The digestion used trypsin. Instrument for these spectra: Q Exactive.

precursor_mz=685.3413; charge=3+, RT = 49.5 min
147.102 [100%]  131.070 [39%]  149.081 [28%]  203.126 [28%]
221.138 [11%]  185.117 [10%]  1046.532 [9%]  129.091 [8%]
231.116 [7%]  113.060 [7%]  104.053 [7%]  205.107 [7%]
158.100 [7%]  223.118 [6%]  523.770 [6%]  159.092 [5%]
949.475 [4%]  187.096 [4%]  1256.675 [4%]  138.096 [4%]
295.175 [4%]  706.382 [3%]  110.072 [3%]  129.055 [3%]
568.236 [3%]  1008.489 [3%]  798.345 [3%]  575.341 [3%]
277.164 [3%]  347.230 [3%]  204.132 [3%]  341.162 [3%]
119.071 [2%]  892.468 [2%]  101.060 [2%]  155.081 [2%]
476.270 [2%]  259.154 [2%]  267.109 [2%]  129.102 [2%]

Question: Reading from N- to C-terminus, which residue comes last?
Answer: Lysine, written K.

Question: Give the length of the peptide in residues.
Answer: Number of residues: 18.

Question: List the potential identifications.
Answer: MVVDEHSPLPGWMVESLK, high, 99%

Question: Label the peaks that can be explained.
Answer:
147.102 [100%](?)  131.070 [39%](?)  149.081 [28%](?)  203.126 [28%](?)
221.138 [11%](?)  185.117 [10%](?)  1046.532 [9%](y9)  129.091 [8%](?)
231.116 [7%](b2)  113.060 [7%](?)  104.053 [7%](immonium M)  205.107 [7%](?)
158.100 [7%](?)  223.118 [6%](?)  523.770 [6%](y9^2)  159.092 [5%](immonium W)
949.475 [4%](y8)  187.096 [4%](?)  1256.675 [4%](y11)  138.096 [4%](?)
295.175 [4%](?)  706.382 [3%](y6)  110.072 [3%](immonium H)  129.055 [3%](?)
568.236 [3%](?)  1008.489 [3%](b9)  798.345 [3%](b7)  575.341 [3%](y5)
277.164 [3%](?)  347.230 [3%](y3)  204.132 [3%](?)  341.162 [3%](?)
119.071 [2%](?)  892.468 [2%](y7)  101.060 [2%](?)  155.081 [2%](?)
476.270 [2%](y4)  259.154 [2%](?)  267.109 [2%](?)  129.102 [2%](y1-H2O)

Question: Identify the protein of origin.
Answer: DUF642 domain-containing protein (OsJ_05823, B9F3X8), residues 224 to 241 (not unique: other genes encoding it, 2).

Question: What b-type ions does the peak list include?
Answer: b2, b7 and b9.

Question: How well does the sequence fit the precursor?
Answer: Calc. m/z 685.3410, error +0.4 ppm.